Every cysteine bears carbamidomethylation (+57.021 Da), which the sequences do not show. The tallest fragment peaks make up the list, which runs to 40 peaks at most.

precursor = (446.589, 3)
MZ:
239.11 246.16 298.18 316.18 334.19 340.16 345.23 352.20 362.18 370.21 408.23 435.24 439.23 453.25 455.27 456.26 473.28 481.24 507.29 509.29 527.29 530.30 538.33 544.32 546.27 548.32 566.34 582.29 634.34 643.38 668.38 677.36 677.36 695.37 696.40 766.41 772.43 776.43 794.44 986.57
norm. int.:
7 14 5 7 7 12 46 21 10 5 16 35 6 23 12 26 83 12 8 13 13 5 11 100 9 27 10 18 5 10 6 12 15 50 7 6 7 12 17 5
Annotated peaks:
y2: 246.16
y3: 345.23
y4: 473.28
y5: 544.32
y6: 643.38
y7: 772.43
y9: 986.57
b3: 352.20
b4: 453.25
b5: 566.34
b6: 695.37
b7: 794.44
y4-H2O: 455.27
y4-NH3: 456.26
y5-NH3: 527.29
b3-H2O: 334.19
b4-H2O: 435.24
b5-H2O: 548.32
b6-H2O: 677.36
b7-H2O: 776.43
int TH: 239.11
int THT: 340.16
int AQVA: 370.21
int HTLE: 481.24
Shortlist: {"LTHTLEVAQVAR": "99%"}
PTMs: none
Molecular formula: C58H100N18O18
Calculated mass: 1336.7463 Da
Matched intensity: 80%
Species: Caulobacter vibrioides
Neutral mass: 1336.745 Da

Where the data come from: Source species: Caulobacter vibrioides NA1000. Experimental condition: strain: NA1000; material: whole cells. Proteolysis: trypsin. MS used: timsTOF Pro.